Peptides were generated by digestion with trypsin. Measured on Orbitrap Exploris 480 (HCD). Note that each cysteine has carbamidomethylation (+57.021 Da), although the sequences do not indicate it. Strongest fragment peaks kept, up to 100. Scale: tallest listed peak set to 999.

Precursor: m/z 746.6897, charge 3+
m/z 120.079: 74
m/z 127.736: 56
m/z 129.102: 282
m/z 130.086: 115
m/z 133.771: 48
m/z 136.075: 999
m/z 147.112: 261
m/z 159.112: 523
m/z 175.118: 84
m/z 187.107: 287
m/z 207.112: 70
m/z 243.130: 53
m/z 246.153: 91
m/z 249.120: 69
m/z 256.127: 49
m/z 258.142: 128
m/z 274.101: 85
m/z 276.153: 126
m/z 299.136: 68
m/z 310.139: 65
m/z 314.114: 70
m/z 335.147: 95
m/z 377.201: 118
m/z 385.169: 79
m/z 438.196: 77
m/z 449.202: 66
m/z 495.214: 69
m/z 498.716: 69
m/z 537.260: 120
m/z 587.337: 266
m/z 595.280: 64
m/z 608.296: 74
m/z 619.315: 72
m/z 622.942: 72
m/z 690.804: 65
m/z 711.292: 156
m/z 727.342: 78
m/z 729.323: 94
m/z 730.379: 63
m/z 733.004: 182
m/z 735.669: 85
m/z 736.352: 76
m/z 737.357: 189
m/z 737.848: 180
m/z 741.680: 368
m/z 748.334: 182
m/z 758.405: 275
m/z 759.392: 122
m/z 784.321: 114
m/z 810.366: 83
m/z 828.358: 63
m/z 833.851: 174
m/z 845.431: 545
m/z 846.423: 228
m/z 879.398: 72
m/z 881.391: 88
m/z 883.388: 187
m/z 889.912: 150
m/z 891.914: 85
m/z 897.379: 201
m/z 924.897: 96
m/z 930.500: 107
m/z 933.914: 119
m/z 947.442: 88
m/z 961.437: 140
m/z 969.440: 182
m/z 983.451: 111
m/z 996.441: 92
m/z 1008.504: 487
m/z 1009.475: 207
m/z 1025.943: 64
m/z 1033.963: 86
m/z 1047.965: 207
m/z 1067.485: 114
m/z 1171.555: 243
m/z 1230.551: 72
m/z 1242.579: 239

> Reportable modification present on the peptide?
No modification to report.

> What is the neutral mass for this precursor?
2237.047 Da, from (m/z − 1.00728) × 3.

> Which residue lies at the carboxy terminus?
K (lysine).

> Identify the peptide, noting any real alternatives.
1) SVSEGPPDQVAYYSGNPLTEK	0.99

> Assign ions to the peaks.
136.08 [imm Y], 845.43 [y8], 159.11 [a2], 1008.50 [y9], 187.11 [b2], 129.10 [y1-H2O], 758.41 [y7], 587.34 [y5], 147.11 [y1], 1171.56 [y10], 1242.58 [y11], 897.38 [b9], 258.14 [y2-H2O], 276.15 [y2], 537.26 [internal PPDQV], 377.20 [y3], 130.09 [y1-NH3], 1067.49 [b11], 274.10 [internal SEG], 385.17 [b4-H2O], 438.20 [internal PPDQ], 608.30 [internal PPDQVA], 1230.55 [b12], 310.14 [internal PPD], 256.13 [b3-H2O]